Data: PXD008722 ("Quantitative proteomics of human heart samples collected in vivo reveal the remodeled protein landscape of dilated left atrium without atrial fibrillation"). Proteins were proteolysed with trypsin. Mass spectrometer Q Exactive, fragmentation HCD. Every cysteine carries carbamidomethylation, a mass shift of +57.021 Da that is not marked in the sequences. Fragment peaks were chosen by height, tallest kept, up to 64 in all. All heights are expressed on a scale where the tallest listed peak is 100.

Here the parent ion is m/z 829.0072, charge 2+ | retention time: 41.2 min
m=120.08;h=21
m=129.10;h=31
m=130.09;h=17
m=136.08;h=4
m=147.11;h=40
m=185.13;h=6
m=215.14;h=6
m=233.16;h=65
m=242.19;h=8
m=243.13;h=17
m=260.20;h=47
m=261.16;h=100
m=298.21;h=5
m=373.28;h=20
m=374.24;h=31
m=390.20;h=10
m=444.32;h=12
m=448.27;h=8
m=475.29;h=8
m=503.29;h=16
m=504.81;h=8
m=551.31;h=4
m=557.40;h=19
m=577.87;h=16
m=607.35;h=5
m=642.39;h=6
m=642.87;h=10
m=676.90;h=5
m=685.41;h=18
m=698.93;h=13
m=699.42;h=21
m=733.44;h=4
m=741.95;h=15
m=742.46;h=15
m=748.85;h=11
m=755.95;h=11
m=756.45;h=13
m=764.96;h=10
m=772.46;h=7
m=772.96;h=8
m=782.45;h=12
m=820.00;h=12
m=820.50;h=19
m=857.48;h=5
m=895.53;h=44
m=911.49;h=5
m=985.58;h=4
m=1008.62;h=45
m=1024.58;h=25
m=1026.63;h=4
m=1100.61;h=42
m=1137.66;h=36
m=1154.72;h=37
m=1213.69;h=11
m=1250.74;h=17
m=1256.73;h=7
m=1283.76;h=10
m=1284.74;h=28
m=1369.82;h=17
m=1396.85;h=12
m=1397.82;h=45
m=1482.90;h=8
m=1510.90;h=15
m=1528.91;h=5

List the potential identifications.
LFLEPTRKDIALLK (firm, 99%)

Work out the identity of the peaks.
imm F at 120.08 | y1-H2O at 129.10 | y1-NH3 at 130.09 | y1 at 147.11 | internal-IA at 185.13 | internal-LE-CO at 215.14 | a2 at 233.16 | y2-H2O at 242.19 | internal-LE at 243.13 | y2 at 260.20 | b2 at 261.16 | internal-IAL at 298.21 | y3 at 373.28 | b3 at 374.24 | internal-FLE at 390.20 | y4 at 444.32 | a4 at 475.29 | b4 at 503.29 | y5 at 557.40 | y10^2 at 577.87 | b10^2 at 607.35 | y11^2 at 642.39 | b11^2 at 642.87 | y12^2 at 698.93 | b12^2 at 699.42 | b13^2 at 755.95 | b13^2 isotope at 756.45 | y13^2 at 772.46 | y13^2 isotope at 772.96 | prec-H2O^2 at 820.00 | prec-NH3^2 at 820.50 | b7 at 857.48 | b8 at 985.58 | b9 at 1100.61 | y10 at 1154.72 | b10 at 1213.69 | a11 at 1256.73 | y11 at 1283.76 | b11 at 1284.74 | a12 at 1369.82 | y12 at 1396.85 | b12 at 1397.82 | a13 at 1482.90 | b13 at 1510.90

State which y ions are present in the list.
y1, y2, y3, y4, y5, y10, y11, y12 and y13.

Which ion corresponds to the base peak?
The ion b2 accounts for m/z 261.16: the first 2 residues (LF), charge 1+.